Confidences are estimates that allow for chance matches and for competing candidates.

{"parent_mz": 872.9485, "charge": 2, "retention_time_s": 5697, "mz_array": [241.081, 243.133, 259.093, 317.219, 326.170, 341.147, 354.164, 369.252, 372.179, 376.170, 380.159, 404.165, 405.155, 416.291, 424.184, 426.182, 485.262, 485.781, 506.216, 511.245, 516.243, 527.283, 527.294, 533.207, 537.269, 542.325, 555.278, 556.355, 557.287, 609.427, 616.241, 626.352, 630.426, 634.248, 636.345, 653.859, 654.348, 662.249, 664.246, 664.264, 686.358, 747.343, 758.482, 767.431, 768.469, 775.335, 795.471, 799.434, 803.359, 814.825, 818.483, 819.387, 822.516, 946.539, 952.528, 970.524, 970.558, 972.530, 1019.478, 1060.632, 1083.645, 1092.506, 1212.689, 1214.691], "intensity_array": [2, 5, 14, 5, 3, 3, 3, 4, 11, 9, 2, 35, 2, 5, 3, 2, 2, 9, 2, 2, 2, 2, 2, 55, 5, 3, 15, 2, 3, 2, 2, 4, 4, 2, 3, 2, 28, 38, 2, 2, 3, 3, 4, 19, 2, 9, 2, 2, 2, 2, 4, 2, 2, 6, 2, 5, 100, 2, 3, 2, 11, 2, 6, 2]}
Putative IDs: {"C[Pyro-carbamidomethyl]FIEEIPDQTLVIGK": "70%"}
Matched peaks:
970.558	y9
533.207	b4
662.249	b5
404.165	b3
654.348	PDQTLV internal
555.278	PDQTL internal
259.093	EE internal
1083.645	y10
372.179	IEE internal
485.781	y9²⁺
775.335	b6
376.170	a3
1212.689	y11
243.133	IE internal
416.291	y4
317.219	y3
630.426	y6
758.482	y7
542.325	y10²⁺
354.164	IEE-H2O internal
341.147	PDQ internal
326.170	IPD internal
747.343	a6
241.081	EE-H2O internal
485.262	IEEI internal

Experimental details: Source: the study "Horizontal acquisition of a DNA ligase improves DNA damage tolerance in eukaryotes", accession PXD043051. The material is from Adineta vaga. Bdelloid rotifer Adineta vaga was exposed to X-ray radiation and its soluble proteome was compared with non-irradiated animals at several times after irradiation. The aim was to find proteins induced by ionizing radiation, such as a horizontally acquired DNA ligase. Conditions of this sample: material: whole animal soluble protein extract. The enzyme used for digestion was trypsin. The mass spectrometer was timsTOF Pro.